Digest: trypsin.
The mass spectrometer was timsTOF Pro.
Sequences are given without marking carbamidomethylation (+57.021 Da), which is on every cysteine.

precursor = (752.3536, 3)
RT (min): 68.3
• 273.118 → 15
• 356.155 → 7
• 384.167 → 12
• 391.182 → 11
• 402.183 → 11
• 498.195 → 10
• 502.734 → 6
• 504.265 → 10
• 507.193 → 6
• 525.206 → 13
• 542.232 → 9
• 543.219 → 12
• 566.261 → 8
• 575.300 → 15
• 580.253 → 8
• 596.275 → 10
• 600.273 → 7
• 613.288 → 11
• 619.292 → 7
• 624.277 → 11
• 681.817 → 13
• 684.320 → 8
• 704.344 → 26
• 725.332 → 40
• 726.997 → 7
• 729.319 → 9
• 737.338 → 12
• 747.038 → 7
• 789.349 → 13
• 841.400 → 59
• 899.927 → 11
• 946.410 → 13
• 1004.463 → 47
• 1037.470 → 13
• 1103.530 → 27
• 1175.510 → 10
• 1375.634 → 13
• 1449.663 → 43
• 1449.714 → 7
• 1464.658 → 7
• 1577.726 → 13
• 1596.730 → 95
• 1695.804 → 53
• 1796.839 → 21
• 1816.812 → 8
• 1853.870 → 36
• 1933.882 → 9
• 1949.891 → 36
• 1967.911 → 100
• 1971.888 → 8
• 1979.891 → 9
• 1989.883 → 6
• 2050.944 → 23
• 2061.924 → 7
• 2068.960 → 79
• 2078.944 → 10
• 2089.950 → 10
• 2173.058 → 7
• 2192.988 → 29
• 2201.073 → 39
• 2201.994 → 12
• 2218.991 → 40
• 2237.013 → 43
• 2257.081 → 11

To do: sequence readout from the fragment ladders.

Precursor m/z 752.3536 at 3+ works out to 2254.039 Da neutral mass.

The y series goes from the C-terminus, and its starting value is water plus a proton (19.018):
y 391.182: +372.164 = possibly W + W
y 504.265: +113.083 = L/I
y 575.300: +71.035 = A
y 704.344: +129.044 = E
y 841.400: +137.056 = H
y 1004.463: +163.063 = Y
y 1103.530: +99.067 = V
y 1449.663: +346.133 = a gap (residues unknown)
y 1596.730: +147.067 = F
y 1695.804: +99.074 = V
y 1796.839: +101.035 = T
y 1853.870: +57.031 = G
y 1967.911: +114.041 = N
y 2068.960: +101.049 = T
MH+ exceeds the last y ion by 186.09, corresponding to W

So far the sequence reads WTNGTVF<gap 346.133>VYHEAL<gap 372.164>, with masses in place of the unread parts. L = Leu or Ile.

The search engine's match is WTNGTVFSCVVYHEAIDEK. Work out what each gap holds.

346.133 Da is SC[Carbamidomethyl]V, whose residues add up to 346.131.
372.164 Da is DEK, whose residues add up to 372.164.
Whole peptide: calculated 2254.036 Da, measured 2254.039.

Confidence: 0.99
Marked peaks: TNG internal (273.118) | b3-H2O (384.167) | y3 (391.182) | y8²⁺ (502.734) | y4 (504.265) | b5-H2O (542.232) | b5-NH3 (543.219) | y5 (575.300) | y11²⁺ (681.817) | y6 (704.344) | y12²⁺ (725.332) | b7-NH3 (789.349) | y7 (841.400) | y8 (1004.463) | y9 (1103.530) | y12 (1449.663) | y13 (1596.730) | y14 (1695.804) | y15 (1796.839) | y16 (1853.870) | y17-H2O (1949.891) | y17 (1967.911) | b17 (1979.891) | y18-H2O (2050.944) | y18 (2068.960)